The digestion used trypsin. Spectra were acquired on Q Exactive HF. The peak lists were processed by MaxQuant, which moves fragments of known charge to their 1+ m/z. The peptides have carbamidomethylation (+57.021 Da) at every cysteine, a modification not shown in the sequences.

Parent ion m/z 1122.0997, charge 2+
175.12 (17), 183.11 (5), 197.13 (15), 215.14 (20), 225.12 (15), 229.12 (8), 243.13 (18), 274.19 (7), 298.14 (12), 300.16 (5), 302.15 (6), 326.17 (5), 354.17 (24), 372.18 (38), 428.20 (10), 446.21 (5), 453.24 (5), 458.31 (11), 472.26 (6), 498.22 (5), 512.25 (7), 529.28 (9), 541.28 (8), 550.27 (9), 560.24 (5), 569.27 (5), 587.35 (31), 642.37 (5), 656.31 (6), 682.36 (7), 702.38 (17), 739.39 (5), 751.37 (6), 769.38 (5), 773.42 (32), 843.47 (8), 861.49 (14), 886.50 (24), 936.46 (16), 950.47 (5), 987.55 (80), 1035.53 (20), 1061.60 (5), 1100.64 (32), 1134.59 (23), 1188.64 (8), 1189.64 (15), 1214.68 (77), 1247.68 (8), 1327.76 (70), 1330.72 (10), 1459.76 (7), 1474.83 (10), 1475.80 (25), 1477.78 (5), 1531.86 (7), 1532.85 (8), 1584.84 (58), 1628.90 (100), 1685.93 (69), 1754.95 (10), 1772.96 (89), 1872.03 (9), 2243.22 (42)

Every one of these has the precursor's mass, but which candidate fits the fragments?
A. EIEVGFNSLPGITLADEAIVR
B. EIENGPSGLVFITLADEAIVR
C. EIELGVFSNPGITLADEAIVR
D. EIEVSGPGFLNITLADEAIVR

EIEVSGPGFLNITLADEAIVR, choice D. Matches (b and y ions) = 13 for A, 13 for B, 12 for C and 21 for D.

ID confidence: secure, 99%
Peak assignments:
y1: 175.12
y2: 274.19
y4: 458.31
y5: 587.35
y6: 702.38
y7: 773.42
y8: 886.50
y9: 987.55
y10: 1100.64
y11: 1214.68
y12: 1327.76
y13: 1474.83
y14: 1531.86
y15: 1628.90
y16: 1685.93
y16^2+: 843.47
y17: 1772.96
y18: 1872.03
b2: 243.13
b3: 372.18
b8: 769.38
y17-18: 1754.95
b2-18: 225.12
b3-18: 354.17
b4-18: 453.24
b8-18: 751.37
a2: 215.14
internal EV: 229.12
internal LAD: 300.16
internal PGF: 302.15
internal PGFLN: 529.28
internal PGFLNI: 642.37
y14 iso1: 1532.85